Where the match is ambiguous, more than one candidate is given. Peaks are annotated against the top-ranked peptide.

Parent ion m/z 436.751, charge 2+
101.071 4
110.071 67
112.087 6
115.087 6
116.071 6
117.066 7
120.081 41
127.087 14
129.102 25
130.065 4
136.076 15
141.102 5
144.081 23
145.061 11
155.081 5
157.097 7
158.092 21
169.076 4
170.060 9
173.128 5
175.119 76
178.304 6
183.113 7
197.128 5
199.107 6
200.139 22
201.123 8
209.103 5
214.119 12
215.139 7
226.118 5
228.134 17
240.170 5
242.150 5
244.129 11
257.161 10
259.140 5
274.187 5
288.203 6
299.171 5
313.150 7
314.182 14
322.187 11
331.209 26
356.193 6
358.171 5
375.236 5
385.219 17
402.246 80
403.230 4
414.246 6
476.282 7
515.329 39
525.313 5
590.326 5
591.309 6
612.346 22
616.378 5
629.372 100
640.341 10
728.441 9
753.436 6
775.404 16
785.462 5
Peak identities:
  175.119 y1 +R
  274.187 y2 +V
  331.209 y3 +G
  402.246 y4 +A
  515.329 y5 +I
  629.372 y6 +N
  728.441 y7 +V
  785.462 y8 +G
  145.061 b2 +SG
  244.129 b3 +V
  358.171 b4 +N
  158.092 y1-17
  257.161 y2-17
  314.182 y3-17
  385.219 y4-17
  612.346 y6-17
  226.118 b3-18
  117.066 a2
  129.102 int. GV-28
  157.097 int. GV
  200.139 int. NI-28
  214.119 int. VN
  228.134 int. NI
  242.150 int. IAG
  299.171 int. NIA
  356.193 int. NIAG
  112.087 R-17 immonium
Proposed sequence: SGVNIAGVR 99%
Mods: none
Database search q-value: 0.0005
Cleavage: one end was not made by the enzyme

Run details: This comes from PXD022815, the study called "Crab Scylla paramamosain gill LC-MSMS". The sample material stems from Scylla paramamosain. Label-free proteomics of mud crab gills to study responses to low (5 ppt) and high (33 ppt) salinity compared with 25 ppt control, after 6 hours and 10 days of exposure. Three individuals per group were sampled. Digestion of the proteins employed trypsin. Fragmentation: HCD; instrument: Orbitrap Fusion Lumos.